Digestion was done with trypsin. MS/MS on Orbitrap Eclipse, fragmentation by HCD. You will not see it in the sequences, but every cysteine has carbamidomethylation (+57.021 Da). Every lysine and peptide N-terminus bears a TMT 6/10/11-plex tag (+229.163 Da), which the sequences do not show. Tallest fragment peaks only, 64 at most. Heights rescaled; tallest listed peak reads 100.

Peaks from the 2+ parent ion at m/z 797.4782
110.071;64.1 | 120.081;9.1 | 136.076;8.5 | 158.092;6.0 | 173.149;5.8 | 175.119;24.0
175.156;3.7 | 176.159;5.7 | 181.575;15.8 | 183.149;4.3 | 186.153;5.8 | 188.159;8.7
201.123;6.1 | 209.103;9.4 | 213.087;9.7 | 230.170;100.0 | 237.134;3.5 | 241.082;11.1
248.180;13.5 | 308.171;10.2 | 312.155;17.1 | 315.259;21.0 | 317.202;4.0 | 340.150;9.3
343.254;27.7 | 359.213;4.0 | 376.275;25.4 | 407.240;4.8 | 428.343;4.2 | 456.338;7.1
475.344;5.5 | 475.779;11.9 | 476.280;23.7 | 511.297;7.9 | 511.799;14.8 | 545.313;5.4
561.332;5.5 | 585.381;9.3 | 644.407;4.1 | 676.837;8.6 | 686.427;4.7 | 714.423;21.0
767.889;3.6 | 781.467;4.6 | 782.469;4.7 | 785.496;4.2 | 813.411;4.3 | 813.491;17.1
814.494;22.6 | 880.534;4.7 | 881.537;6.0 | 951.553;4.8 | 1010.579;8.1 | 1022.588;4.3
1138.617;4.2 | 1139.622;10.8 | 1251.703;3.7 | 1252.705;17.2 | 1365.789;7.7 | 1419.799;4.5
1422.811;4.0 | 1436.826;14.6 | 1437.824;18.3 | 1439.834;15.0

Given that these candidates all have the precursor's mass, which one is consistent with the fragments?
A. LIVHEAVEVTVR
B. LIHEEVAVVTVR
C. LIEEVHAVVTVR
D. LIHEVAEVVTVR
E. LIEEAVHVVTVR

Selected: C, LIEEVHAVVTVR. Matching b and y ions: 5 for A, 8 for B, 13 for C, 6 for D and 9 for E.

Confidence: 99%
Peak identities:
  175.119 y1 +R
  644.407 y6
  781.467 y7 +H
  880.534 y8 +V
  1138.617 y10 +EE
  1251.703 y11 +I
  343.254 b1 +L
  456.338 b2 +I
  585.381 b3 +E
  714.423 b4 +E
  813.491 b5 +V
  475.779 b6(2+) +H
  511.297 b7(2+) +A
  158.092 y1-NH3
  315.259 a1
  428.343 a2
  686.427 a4
  785.496 a5
  308.171 internal VHA
  407.240 internal VHAV
  110.071 imm. H
  230.170 cleaved tag